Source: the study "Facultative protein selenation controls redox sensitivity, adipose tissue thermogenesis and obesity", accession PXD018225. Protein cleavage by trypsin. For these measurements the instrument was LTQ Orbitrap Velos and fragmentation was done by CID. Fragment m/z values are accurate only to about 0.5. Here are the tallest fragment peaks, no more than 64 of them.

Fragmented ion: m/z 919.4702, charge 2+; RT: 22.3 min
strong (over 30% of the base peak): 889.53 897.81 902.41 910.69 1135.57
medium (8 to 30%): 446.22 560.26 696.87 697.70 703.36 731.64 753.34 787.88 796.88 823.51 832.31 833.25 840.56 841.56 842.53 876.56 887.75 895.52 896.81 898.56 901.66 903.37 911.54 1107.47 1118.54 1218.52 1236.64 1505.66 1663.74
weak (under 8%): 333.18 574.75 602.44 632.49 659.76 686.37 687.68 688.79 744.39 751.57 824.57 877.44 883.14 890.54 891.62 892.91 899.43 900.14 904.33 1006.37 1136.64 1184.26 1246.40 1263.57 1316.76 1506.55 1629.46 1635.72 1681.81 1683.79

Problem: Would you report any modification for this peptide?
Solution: Yes (a TMT 6/10/11-plex tag on the N-terminus).

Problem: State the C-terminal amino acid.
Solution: Arginine [R].

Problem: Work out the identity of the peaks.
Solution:
- 333.18: y3 +SAR
- 703.36: y6 +QLE
- 832.31: y7 +E
- 1107.47: y9 +FQ
- 1236.64: y10 +E
- 696.87: y11++ +R
- 446.22: b2 +(+229.16)-SE
- 602.44: b3 +R
- 1006.37: b6 +EFQ
- 1135.57: b7 +E
- 1263.57: b8 +Q
- 1505.66: b10 +LE
- 753.34: b10++
- 796.88: b11++ +S
- 1663.74: b12 +A
- 686.37: y6-NH3
- 1218.52: y10-H2O
- 1118.54: b7-NH3
- 1246.40: b8-NH3
- 1635.72: a12
- 910.69: prec-H2O++
- 1136.64: b7 isotope
- 1506.55: b10 isotope

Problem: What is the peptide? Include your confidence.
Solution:
  (+229.16)-SEREFQEQLESAR - 0.99

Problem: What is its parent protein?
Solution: Methylcrotonoyl-CoA carboxylase subunit alpha, mitochondrial (Mccc1, Q99MR8), residues 216 to 228.